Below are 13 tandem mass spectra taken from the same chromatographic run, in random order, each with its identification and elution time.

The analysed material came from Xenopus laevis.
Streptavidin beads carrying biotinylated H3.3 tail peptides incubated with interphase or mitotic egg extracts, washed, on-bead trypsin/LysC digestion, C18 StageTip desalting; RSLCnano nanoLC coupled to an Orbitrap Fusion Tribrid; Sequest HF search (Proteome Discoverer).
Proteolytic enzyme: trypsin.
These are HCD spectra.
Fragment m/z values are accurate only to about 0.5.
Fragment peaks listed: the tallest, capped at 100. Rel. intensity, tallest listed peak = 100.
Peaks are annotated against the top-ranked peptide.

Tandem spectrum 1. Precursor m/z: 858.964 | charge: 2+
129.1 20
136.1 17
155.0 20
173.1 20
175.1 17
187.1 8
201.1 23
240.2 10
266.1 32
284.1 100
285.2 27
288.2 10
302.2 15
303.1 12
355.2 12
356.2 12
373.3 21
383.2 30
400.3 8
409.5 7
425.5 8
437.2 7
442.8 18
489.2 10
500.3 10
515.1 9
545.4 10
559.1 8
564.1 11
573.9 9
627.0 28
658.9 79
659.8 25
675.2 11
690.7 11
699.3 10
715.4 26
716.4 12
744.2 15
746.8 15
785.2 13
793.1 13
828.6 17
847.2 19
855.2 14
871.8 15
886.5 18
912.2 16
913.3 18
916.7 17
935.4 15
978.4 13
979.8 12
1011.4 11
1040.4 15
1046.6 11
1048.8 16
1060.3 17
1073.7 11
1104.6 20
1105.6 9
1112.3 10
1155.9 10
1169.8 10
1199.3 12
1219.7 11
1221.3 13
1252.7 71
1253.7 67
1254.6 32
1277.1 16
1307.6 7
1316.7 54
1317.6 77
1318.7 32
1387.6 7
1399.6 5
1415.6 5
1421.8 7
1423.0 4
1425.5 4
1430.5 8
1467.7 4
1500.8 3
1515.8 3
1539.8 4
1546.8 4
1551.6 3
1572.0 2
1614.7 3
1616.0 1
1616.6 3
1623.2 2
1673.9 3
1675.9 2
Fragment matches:
y1: 175.1
y2: 288.2
y4: 500.3
y6: 715.4
y7: 828.6
y9: 1104.6
y10: 1219.7
y11: 1316.7
y11^2+: 658.9
y12: 1415.6
b2: 201.1
b3: 302.2
b3-H2O: 284.1
b4-H2O: 383.2
a2: 173.1
a4: 373.3
y6 13C: 716.4
y9 13C: 1105.6
Peptide call: LSTVPDM(+15.99)ELSQLVLR [0.99]
Elution time: 80.7 minutes

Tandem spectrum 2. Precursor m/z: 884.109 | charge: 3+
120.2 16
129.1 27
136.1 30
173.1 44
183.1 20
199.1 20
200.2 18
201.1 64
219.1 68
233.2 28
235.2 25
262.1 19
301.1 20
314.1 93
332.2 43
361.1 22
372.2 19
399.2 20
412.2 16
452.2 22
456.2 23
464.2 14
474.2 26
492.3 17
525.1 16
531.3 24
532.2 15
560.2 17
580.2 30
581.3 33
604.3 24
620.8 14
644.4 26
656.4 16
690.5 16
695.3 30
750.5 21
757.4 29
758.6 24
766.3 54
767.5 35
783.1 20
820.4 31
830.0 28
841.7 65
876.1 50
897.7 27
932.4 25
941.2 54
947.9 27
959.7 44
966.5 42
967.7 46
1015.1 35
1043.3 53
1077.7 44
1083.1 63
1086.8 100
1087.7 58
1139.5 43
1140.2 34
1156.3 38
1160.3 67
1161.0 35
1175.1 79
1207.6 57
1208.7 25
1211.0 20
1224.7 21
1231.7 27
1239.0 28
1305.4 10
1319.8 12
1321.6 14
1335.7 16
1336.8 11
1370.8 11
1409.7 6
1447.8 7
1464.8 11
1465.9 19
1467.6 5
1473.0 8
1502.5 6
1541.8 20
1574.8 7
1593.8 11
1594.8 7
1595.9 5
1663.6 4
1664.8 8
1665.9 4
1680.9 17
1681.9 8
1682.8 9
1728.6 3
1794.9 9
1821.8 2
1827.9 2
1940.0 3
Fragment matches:
y4: 452.2
y5: 580.2
y6: 695.3
y7: 766.3
y9: 966.5
y11: 1207.6
y11^2+: 604.3
y12: 1335.7
y13: 1464.8
y14: 1593.8
y15: 1680.9
y16^2+: 897.7
y17^2+: 941.2
y19^2+: 1043.3
y20^2+: 1086.8
y21^2+: 1160.3
b2: 219.1
b3: 332.2
y1-H2O: 129.1
y13-NH3: 1447.8
b3-H2O: 314.1
y17-NH3^2+ or y17-H2O^2+: 932.4
immonium F: 120.2
y7 13C: 767.5
y11 13C: 1208.7
y12 13C: 1336.8
y14 13C: 1594.8
y15 13C: 1681.9
Peptide call: MSLFSGFSLSEEQIQSIADKGTFK [0.99]
Elution time: 96.5 minutes

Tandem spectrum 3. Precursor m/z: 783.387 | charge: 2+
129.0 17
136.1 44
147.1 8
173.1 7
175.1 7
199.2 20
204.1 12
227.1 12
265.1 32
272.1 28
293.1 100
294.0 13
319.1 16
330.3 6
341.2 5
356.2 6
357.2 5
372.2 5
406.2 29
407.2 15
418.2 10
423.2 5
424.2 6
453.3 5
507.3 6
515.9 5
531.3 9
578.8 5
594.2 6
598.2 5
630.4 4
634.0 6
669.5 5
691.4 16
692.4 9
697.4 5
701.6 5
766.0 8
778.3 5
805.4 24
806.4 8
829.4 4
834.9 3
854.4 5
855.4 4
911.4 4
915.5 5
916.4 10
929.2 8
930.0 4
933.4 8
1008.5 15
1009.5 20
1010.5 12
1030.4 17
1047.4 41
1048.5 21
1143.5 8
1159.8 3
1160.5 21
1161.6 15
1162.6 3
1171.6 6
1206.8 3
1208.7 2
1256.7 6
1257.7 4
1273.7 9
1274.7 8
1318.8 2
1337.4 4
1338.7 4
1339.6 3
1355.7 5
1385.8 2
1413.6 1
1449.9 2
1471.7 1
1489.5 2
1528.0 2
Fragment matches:
y1: 147.1
y2: 204.1
y3: 319.1
y4: 418.2
y5: 531.3
y7: 691.4
y8: 805.4
y9: 933.4
y10: 1047.4
y11: 1160.5
y12: 1273.7
b2: 293.1
b3: 406.2
y1-H2O: 129.0
y9-NH3: 916.4
y10-NH3: 1030.4
y11-NH3: 1143.5
a2: 265.1
y8 13C: 806.4
y10 13C: 1048.5
y11 13C: 1161.6
y12 13C: 1274.7
Peptide call: YEIINQNGCLVDGK [0.99]
Elution time: 50.4 minutes

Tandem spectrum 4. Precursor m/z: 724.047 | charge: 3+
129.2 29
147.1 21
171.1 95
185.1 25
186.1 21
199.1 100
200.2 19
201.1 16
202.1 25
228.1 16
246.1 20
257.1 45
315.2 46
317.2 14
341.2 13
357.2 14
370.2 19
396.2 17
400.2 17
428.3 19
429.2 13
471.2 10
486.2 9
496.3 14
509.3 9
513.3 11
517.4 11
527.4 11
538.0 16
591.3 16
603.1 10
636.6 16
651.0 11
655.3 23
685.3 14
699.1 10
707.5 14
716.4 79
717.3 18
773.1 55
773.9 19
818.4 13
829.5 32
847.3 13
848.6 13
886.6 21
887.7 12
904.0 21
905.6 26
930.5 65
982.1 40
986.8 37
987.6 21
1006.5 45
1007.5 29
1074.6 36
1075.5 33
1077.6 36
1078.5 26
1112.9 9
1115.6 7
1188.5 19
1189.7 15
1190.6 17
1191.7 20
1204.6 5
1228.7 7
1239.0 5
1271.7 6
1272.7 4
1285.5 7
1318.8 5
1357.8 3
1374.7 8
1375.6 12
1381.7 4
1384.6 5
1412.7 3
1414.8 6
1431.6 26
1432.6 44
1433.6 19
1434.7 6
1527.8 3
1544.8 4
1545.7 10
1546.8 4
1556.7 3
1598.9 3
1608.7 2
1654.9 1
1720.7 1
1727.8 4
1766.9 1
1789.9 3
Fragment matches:
y1: 147.1
y2: 246.1
y5: 591.3
y7: 848.6
y9: 1074.6
y9^2+: 538.0
y10: 1188.5
y12: 1374.7
y13: 1431.6
y13^2+: 716.4
y14: 1544.8
y14^2+: 773.1
y15^2+: 829.5
y16^2+: 886.6
y18^2+: 986.8
b2: 199.1
b5: 513.3
b5^2+: 257.1
y1-H2O: 129.2
y2-H2O: 228.1
y3-H2O: 357.2
y4-H2O: 486.2
y13-H2O^2+: 707.5
b5-NH3: 496.3
a2: 171.1
y10 13C: 1189.7
Peptide call: VVISNLIGGENPEEKSEEVK [0.99]
Elution time: 47.0 minutes

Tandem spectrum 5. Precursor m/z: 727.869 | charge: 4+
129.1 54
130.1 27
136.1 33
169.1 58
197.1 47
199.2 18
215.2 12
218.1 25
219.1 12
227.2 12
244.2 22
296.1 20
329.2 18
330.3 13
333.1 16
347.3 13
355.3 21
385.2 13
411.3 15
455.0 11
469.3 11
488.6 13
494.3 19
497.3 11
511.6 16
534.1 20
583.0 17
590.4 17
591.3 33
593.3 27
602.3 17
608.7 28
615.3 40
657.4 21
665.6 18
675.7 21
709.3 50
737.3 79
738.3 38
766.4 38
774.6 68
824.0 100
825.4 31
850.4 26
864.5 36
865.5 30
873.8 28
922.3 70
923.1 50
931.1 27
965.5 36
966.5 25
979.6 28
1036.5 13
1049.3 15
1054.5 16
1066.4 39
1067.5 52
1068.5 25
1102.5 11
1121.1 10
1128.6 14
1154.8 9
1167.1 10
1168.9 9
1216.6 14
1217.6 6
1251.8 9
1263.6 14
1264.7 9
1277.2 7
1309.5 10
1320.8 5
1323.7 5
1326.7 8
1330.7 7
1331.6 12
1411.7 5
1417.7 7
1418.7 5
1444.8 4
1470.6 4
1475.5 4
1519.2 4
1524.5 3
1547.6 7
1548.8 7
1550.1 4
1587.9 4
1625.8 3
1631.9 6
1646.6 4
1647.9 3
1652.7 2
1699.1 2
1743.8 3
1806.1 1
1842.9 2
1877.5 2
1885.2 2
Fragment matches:
y2: 218.1
y3: 347.3
y4: 494.3
y5: 593.3
y8: 864.5
y9: 965.5
y10: 1102.5
y11: 1216.6
y12^2+: 665.6
y13^2+: 709.3
y14: 1547.6
y14^2+: 774.6
y15: 1646.6
y15^2+: 824.0
y16^2+: 873.8
y17: 1842.9
y17^2+: 922.3
y17^3+: 615.3
y18^2+: 979.6
b5: 590.4
b5^2+: 296.1
b6: 737.3
b7: 850.4
b9: 1066.4
b9^2+: 534.1
y1-H2O: 129.1
y3-H2O: 329.2
b6 13C: 738.3
y9 13C: 966.5
y11 13C: 1217.6
y14 13C: 1548.8
Peptide call: KFEQGFITDPVVMSLNHTVGDVFEAK [0.99]
Elution time: 88.4 minutes

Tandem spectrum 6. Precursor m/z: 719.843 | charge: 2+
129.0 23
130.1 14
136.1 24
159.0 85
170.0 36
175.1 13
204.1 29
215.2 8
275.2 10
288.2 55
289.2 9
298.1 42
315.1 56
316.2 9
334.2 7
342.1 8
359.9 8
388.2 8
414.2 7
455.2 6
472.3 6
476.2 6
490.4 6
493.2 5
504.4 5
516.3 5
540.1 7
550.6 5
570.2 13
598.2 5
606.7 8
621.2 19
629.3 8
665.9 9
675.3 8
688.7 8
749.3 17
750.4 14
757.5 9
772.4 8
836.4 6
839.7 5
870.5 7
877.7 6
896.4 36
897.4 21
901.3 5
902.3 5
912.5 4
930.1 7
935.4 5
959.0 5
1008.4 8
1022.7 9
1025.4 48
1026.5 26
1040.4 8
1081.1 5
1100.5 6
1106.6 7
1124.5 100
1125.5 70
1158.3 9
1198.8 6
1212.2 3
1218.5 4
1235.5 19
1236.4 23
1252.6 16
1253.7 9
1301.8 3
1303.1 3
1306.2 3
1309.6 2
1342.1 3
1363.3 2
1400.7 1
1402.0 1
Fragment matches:
y1: 175.1
y2: 288.2
y4: 490.4
y5: 621.2
y6: 749.3
y7: 896.4
y8: 1025.4
y9: 1124.5
y10: 1252.6
b2: 315.1
b3: 414.2
y4-H2O: 472.3
y9-H2O: 1106.6
y10-NH3: 1235.5
b2-NH3: 298.1
y7 13C: 897.4
y8 13C: 1026.5
y9 13C: 1125.5
y10 13C: 1253.7
Peptide call: WQVEFQMSDLR [0.99]
Elution time: 74.0 minutes

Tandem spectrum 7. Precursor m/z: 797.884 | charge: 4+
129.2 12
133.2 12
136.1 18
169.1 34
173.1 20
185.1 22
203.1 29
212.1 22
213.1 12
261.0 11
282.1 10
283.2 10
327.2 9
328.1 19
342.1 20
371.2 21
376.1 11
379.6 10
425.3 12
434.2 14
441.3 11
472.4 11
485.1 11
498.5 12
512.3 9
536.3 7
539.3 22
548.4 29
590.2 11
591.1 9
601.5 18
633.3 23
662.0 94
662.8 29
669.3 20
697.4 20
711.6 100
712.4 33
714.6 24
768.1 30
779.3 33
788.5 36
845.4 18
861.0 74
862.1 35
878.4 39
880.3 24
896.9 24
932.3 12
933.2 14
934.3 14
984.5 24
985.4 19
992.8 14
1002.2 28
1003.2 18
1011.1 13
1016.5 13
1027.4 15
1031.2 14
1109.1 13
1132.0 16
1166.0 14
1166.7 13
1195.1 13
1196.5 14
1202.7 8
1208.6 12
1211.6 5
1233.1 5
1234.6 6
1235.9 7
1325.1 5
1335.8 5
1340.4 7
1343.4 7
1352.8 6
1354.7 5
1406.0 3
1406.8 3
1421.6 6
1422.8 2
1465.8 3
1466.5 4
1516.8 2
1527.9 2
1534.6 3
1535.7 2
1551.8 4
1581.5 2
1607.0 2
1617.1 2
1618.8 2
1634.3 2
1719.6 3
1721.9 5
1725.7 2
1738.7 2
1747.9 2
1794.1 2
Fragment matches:
y2: 203.1
y4: 371.2
b7^2+: 434.2
b9^2+: 548.4
b10: 1208.6
b11^2+: 662.0
b12: 1421.6
b12^2+: 711.6
b13: 1534.6
b13^2+: 768.1
b15^2+: 861.0
b16^2+: 896.9
b18^2+: 1002.2
b21^2+: 1166.0
y2-H2O: 185.1
a1: 129.2
y6 or b5: 633.3
b12 13C: 1422.8
b13 13C: 1535.7
Peptide call: REEAFPHEVINVLADAPNPDDPEDFPALA [0.99]
Elution time: 101.4 minutes

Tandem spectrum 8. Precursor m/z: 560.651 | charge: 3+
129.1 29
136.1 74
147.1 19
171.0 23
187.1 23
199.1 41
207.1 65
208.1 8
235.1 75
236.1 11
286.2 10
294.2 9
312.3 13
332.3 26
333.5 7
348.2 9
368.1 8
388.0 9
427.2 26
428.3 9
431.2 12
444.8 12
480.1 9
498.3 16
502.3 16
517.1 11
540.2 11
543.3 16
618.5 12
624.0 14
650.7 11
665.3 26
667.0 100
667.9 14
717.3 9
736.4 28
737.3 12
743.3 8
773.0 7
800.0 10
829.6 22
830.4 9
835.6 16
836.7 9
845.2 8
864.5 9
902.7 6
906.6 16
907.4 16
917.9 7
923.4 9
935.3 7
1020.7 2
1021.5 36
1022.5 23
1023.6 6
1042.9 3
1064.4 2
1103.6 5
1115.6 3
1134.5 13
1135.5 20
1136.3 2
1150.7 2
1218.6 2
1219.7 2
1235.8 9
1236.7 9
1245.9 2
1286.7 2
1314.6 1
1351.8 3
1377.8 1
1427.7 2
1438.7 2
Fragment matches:
y1: 147.1
y3: 332.3
y4: 431.2
y5: 502.3
y6: 665.3
y7: 736.4
y8: 835.6
y9: 906.6
y10: 1021.5
y11: 1134.5
y12: 1235.8
y12^2+: 618.5
y13^2+: 667.0
b2: 235.1
b3: 348.2
b8: 845.2
b4-H2O: 427.2
a2: 207.1
immonium Y: 136.1
b4-H2O 13C: 428.3
y7 13C: 737.3
y8 13C: 836.7
y10 13C: 1022.5
Peptide call: YAIPTIDAVAYAVGKK [0.99]
Elution time: 69.0 minutes

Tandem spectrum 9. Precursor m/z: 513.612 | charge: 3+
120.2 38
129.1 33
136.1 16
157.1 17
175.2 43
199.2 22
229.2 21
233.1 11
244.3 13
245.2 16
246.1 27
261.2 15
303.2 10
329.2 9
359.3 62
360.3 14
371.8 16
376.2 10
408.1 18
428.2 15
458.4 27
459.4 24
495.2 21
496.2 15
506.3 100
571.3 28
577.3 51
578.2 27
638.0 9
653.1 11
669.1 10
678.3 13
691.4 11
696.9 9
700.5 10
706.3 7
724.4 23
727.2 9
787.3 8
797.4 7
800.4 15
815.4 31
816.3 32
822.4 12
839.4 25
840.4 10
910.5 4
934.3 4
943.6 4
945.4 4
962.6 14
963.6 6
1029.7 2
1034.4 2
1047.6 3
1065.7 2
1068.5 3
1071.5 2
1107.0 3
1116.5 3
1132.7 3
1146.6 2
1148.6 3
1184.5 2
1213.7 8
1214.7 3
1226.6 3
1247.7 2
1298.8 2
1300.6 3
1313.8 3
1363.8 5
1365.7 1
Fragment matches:
y1: 175.2
y2: 246.1
y3: 359.3
y4: 506.3
y5: 577.3
y6: 724.4
y7: 839.4
b3: 329.2
b4: 458.4
b5: 571.3
b6: 700.5
b7: 815.4
b7^2+: 408.1
b8: 962.6
y1-H2O: 157.1
y7-NH3: 822.4
y12-H2O^2+: 696.9
b7-H2O: 797.4
b8-NH3: 945.4
immonium F: 120.2
y3 13C: 360.3
y7 13C: 840.4
b8 13C: 963.6
Peptide call: KISEIEDFAFLAR [0.99]
Elution time: 68.7 minutes

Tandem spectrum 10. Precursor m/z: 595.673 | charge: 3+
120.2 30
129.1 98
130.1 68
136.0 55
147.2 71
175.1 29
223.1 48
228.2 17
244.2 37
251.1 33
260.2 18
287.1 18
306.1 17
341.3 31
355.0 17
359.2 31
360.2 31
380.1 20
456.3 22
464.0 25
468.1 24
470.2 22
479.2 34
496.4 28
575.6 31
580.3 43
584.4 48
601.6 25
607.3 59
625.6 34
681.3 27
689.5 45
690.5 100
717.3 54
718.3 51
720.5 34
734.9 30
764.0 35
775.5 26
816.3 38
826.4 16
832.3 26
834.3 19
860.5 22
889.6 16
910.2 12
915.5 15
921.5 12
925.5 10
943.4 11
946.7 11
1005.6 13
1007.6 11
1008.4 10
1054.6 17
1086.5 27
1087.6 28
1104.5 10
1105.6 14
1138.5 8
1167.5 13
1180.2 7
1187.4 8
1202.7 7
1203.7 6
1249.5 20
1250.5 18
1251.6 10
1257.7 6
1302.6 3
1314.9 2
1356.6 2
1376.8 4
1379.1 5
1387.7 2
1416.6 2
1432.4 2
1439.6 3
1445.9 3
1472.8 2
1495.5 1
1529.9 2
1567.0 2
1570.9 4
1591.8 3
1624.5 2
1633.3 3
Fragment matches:
y1: 147.2
y2: 260.2
y7: 860.5
y8: 1007.6
y9: 1104.5
y10^2+: 601.6
b4: 456.3
b5: 584.4
b6^2+: 341.3
b8: 925.5
y9-NH3: 1087.6
a1 or y1-H2O: 129.1
immonium F: 120.2
Peptide call: RGIEKPPFQLPDFIK [0.99]
Elution time: 62.4 minutes

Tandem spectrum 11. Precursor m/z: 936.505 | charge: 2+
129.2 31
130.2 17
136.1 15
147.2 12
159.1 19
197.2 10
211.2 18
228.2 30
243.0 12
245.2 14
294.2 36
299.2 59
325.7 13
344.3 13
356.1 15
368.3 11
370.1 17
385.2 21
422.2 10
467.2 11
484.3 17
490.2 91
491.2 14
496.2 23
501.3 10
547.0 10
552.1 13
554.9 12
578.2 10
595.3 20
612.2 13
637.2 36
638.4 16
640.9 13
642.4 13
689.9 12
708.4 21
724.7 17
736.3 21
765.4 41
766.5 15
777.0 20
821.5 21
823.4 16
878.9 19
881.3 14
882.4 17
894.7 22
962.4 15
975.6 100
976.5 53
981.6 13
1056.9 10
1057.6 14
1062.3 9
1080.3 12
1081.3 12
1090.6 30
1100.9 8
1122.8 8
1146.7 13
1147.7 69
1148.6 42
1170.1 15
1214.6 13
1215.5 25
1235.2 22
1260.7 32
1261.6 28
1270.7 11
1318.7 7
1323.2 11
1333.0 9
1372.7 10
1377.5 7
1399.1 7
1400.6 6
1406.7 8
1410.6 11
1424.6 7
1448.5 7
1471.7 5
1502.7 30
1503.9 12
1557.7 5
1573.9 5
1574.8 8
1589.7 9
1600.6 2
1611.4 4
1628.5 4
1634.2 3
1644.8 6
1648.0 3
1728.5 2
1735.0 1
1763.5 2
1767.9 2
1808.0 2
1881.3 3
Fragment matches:
y1: 147.2
y2: 294.2
y4: 490.2
y5: 637.2
y7: 765.4
y9: 975.6
y10: 1090.6
y11: 1147.7
y12: 1260.7
y14: 1502.7
y15: 1573.9
y16: 1644.8
y16^2+: 823.4
b2: 228.2
b3: 299.2
b4: 370.1
b5: 484.3
b6: 612.2
y1-H2O: 129.2
b2-NH3: 211.2
b5-NH3: 467.2
b6-NH3: 595.3
y6 or b7-NH3: 708.4
y4 13C: 491.2
y7 13C: 766.5
y9 13C: 976.5
y11 13C: 1148.6
y12 13C: 1261.6
y14 13C: 1503.9
Peptide call: VQAANQLGDPLGAFPVFK [0.99]
Elution time: 91.3 minutes

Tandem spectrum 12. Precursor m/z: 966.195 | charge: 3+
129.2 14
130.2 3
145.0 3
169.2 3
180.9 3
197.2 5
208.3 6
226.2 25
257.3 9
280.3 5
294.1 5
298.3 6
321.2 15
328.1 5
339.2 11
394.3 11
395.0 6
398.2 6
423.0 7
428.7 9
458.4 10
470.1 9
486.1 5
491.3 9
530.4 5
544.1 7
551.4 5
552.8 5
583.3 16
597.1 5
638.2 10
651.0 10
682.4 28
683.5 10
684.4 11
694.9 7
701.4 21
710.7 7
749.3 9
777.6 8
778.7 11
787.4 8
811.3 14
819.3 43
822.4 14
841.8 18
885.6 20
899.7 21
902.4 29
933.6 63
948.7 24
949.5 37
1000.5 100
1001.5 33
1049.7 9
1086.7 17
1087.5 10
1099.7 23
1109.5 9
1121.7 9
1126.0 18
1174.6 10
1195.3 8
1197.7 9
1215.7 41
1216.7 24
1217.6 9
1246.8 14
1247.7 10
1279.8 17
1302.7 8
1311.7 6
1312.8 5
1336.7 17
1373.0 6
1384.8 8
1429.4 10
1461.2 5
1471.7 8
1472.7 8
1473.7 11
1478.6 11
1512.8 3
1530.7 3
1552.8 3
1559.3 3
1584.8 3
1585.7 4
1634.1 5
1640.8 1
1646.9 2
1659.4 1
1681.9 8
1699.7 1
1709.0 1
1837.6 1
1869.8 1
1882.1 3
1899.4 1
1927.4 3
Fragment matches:
y4: 491.3
y6: 701.4
y9: 1000.5
y10: 1099.7
y14: 1584.8
y15: 1681.9
y15^2+: 841.8
y23^2+: 1279.8
y24^2+: 1336.7
y25^2+: 1384.8
b2: 226.2
b3: 339.2
b5: 551.4
b7: 787.4
b7^2+: 394.3
b10: 1086.7
b10^2+: 544.1
b11: 1215.7
b12: 1312.8
b14^2+: 778.7
b16^2+: 899.7
b17^2+: 949.5
b24^2+: 1311.7
y6-NH3: 684.4
b2-H2O: 208.3
b3-H2O: 321.2
b11-H2O: 1197.7
b24-H2O^2+: 1302.7
y9 13C: 1001.5
b10 13C: 1087.5
b11 13C: 1216.7
Peptide call: KPLPDHVSIVEPKDEIVPTTPISEQK [0.99]
Elution time: 50.5 minutes

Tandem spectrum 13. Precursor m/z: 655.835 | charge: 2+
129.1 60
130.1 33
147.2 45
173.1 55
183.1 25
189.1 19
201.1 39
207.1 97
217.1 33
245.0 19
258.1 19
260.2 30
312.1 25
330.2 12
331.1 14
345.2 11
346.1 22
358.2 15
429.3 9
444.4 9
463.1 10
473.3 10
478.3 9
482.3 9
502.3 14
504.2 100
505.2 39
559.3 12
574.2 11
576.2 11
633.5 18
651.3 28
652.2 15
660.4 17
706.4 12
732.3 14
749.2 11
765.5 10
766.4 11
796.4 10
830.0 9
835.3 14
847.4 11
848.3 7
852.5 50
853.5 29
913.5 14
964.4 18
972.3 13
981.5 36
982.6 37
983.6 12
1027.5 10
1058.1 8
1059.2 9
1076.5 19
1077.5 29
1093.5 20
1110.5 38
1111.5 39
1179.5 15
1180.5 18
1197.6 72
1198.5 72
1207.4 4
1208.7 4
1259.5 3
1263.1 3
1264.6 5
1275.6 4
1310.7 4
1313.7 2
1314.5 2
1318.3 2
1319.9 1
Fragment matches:
y1: 147.2
y2: 260.2
y4: 504.2
y5: 651.3
y6: 765.5
y7: 852.5
y8: 981.5
y9: 1110.5
y10: 1197.6
b2: 201.1
b3: 330.2
b6: 660.4
y1-H2O: 129.1
y9-NH3: 1093.5
y10-NH3: 1180.5
b2-H2O: 183.1
b3-H2O: 312.1
a2: 173.1
y4 13C: 505.2
y5 13C: 652.2
y7 13C: 853.5
Peptide call: ISEESNFPFIK [0.99]
Elution time: 60.4 minutes